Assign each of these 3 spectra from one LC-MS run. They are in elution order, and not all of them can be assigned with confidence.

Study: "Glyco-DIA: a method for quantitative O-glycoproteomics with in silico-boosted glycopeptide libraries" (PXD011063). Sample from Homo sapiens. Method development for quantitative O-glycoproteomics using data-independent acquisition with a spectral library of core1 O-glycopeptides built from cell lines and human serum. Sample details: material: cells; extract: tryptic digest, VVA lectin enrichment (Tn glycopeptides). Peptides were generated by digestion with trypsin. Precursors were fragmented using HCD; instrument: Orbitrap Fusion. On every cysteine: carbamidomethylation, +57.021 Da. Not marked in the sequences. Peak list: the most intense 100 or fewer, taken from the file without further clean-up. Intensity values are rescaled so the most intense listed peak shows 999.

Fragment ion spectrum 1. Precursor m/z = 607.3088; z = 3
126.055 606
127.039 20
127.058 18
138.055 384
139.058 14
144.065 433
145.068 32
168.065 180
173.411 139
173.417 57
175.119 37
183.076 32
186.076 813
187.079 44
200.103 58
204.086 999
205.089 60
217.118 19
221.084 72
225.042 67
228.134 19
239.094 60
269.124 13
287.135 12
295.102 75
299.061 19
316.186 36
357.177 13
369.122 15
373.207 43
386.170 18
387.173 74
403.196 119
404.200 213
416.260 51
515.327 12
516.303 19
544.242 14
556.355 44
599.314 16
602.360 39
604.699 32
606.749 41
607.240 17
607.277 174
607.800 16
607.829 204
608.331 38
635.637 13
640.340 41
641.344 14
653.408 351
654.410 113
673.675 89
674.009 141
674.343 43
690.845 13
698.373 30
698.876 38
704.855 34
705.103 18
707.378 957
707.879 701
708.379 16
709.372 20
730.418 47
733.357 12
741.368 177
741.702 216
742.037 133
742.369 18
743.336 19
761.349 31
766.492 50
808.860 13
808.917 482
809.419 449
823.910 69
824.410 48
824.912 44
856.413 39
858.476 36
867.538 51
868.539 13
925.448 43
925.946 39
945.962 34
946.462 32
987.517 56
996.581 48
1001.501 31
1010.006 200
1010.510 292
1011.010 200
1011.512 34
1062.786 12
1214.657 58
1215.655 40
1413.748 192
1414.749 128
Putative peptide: AQSMETLPPGKVR and O-linked sugar of composition HexNAc2 (+406.159 Da), position not fixed by the fragments
How sure: strong
Ion assignments: oxonium HexNAc 204.09 | Y0++ 707.38 | oxonium HexNAc-H2O 186.08 | Y0++ isotope 707.88 | Y1++ 808.92 | Y1++ isotope 809.42 | oxonium HexNAc fragment 144.07 | oxonium HexNAc fragment 138.06 | y6+ 653.41 | Y0+ 1413.75 | oxonium HexNAc-2H2O 168.07 | Y0+ isotope 1414.75 | y6+ isotope 654.41 | oxonium HexNAc isotope 205.09 | y11+ 1214.66 | b2+ 200.10 | y8+ 867.54 | y7+ 766.49 | y9+ 996.58 | oxonium HexNAc-H2O isotope 187.08 | y5+ 556.36 | y11+ isotope 1215.66 | y1+ 175.12 | oxonium HexNAc fragment isotope 145.07 | b2-NH3+ 183.08 | b7+ 761.35 | b7-H2O+ 743.34 | y11-NH3++ 599.31 | Y0++ 2nd isotope 708.38 | oxonium HexNAc fragment isotope 139.06 | y8+ isotope 868.54 | b3-H2O+ 269.12 | a7+ 733.36 | b3+ 287.14

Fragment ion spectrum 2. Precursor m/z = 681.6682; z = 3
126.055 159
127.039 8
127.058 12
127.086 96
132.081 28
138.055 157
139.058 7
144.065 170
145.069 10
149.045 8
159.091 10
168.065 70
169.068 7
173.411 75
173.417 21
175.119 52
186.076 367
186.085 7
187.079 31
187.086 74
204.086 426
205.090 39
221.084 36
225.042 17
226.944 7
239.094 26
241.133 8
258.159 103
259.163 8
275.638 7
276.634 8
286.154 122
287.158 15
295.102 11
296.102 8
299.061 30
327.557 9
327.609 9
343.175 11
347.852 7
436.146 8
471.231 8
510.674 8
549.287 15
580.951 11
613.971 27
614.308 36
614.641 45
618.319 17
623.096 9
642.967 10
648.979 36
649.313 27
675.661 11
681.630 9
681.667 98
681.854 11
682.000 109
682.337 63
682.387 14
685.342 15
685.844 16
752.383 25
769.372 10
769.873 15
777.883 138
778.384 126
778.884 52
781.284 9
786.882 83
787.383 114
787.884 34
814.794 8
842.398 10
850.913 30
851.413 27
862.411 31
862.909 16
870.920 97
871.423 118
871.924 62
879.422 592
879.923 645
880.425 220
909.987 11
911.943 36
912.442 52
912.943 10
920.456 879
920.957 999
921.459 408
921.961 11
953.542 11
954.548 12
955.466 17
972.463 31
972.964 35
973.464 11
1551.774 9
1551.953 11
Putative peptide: VWGQGQSPRPENSLER with O-linked sugar of composition HexNAc1 (+203.079 Da) (unlocalised)
How sure: strong
Ion assignments: Y0++ isotope 920.96 | Y0++ 920.46 | oxonium HexNAc 204.09 | Y0++ 2nd isotope 921.46 | oxonium HexNAc-H2O 186.08 | oxonium HexNAc fragment 144.07 | oxonium HexNAc fragment 138.06 | y14++ 777.88 | y14++ isotope 778.38 | b2+ 286.15 | y15++ isotope 871.42 | parent+++ isotope 682.00 | a2+ 258.16 | parent+++ 681.67 | y15++ 870.92 | oxonium HexNAc-2H2O 168.07 | parent+++ 2nd isotope 682.34 | y15++ 2nd isotope 871.92 | y14++ 2nd isotope 778.88 | y1+ 175.12 | Y0+++ 2nd isotope 614.64 | oxonium HexNAc isotope 205.09 | Y0+++ isotope 614.31 | y15-NH3++ 862.41 | oxonium HexNAc-H2O isotope 187.08 | Y0+++ 613.97 | y5+ 618.32 | y12++ isotope 685.84 | y15-NH3++ isotope 862.91 | b2+ isotope 287.16 | y12++ 685.34 | y9++ 549.29 | y14-NH3++ isotope 769.87 | b3+ 343.18 | y15+++ 580.95 | Y0++ 3rd isotope 921.96 | y14-NH3++ 769.37 | imm(W) 159.09 | oxonium HexNAc fragment isotope 145.07 | a2+ isotope 259.16 | oxonium HexNAc-2H2O isotope 169.07 | int. GQ 186.09 | oxonium HexNAc fragment isotope 139.06

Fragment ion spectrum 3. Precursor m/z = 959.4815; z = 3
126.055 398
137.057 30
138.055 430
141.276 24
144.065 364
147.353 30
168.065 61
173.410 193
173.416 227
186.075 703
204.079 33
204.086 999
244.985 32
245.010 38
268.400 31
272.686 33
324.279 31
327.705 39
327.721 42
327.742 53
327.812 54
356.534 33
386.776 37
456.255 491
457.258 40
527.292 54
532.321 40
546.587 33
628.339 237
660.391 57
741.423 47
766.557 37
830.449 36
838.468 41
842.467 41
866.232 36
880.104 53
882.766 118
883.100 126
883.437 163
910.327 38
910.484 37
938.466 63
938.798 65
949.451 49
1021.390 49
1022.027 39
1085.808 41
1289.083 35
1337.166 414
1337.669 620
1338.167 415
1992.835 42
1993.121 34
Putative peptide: unknown